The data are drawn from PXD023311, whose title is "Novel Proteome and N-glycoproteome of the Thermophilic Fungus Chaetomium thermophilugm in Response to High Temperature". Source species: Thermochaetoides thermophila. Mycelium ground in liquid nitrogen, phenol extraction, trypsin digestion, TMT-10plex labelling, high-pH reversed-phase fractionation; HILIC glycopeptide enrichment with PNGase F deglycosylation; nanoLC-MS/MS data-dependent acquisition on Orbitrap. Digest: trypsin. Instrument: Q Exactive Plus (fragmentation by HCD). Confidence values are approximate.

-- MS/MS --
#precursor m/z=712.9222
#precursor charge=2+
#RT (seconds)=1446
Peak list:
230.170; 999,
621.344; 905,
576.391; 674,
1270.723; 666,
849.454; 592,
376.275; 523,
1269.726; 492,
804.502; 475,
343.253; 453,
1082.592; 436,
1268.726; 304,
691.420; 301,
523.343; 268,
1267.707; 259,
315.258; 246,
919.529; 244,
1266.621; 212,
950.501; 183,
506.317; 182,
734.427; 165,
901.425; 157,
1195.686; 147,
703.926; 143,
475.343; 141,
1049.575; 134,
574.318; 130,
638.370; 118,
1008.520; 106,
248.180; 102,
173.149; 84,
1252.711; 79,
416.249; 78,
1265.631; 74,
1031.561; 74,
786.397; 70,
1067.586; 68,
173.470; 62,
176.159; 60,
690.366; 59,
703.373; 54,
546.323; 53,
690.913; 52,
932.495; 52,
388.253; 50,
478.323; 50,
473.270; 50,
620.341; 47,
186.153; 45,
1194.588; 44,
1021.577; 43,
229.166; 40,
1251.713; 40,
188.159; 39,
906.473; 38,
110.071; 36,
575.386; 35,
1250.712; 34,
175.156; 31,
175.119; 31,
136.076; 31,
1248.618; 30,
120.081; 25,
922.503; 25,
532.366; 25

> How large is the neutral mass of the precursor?
Multiplying (m/z − 1.00728) by 2 gives a neutral mass of 1423.830 Da.

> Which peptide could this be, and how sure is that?
  [TMT6plex]-LYDIDTVK[TMT6plex]	confident, 99%

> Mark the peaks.
136.08 (Y immonium) | 230.17 (cleaved tag) | 315.26 (a1) | 343.25 (b1) | 376.28 (y1) | 475.34 (y2) | 478.32 (a2) | 506.32 (b2) | 576.39 (y3) | 621.34 (b3) | 691.42 (y4) | 734.43 (b4) | 804.50 (y5) | 849.45 (b5) | 919.53 (y6) | 922.50 (a6) | 932.50 (b6-H2O) | 950.50 (b6) | 1021.58 (a7) | 1031.56 (b7-H2O) | 1049.58 (b7) | 1082.59 (y7)

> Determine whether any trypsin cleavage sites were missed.
It has none.